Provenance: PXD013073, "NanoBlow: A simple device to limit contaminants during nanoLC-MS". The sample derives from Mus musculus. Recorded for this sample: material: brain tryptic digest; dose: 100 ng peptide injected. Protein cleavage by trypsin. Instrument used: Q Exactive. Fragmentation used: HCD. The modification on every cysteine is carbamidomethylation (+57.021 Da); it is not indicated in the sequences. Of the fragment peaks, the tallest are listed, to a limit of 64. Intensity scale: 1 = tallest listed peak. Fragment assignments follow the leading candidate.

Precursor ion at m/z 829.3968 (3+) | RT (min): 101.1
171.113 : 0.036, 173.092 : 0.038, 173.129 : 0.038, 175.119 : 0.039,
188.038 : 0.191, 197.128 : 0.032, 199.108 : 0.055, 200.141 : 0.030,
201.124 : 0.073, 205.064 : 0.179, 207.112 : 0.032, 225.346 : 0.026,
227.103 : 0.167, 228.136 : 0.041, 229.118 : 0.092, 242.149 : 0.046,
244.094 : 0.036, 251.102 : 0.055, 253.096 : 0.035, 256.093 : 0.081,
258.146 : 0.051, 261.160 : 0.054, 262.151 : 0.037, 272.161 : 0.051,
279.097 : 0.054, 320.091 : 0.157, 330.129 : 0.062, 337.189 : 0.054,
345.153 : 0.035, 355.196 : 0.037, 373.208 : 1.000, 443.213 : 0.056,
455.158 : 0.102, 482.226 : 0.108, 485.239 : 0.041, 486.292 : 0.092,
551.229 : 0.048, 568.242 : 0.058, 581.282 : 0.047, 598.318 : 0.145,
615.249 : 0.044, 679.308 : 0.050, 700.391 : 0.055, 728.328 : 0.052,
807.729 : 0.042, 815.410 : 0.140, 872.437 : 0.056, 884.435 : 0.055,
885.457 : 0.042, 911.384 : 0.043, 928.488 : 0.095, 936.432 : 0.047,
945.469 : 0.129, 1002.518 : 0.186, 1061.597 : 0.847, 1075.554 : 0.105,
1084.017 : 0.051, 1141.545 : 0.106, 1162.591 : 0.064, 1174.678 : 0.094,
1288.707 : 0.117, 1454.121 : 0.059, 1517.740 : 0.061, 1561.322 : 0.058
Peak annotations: 373.208 = y3, 486.292 = y4, 700.391 = y6, 815.410 = y7, 928.488 = y8, 1075.554 = y9, 1162.591 = y10, 945.469 = y16^2, 205.064 = b2, 320.091 = b3, 258.146 = y2-H2O, 355.196 = y3-H2O, 256.093 = b3-CH4SO, 679.308 = b6-CH4SO, 807.729 = p-CH4SO^3, 330.129 = internal DDV, 443.213 = internal LDDV
Hits:
  GM(ox)DYLFSQHDLSFLDDVIPEK as its M+1 isotope, probability 0.70
  GM(ox)DYLFSQ(deam)HDLSFLDDVIPEK, probability 0.15
The 1 Da shift has two readings: isotope or deamidation.
Neutral mass: 2485.169 Da (M+1 peak)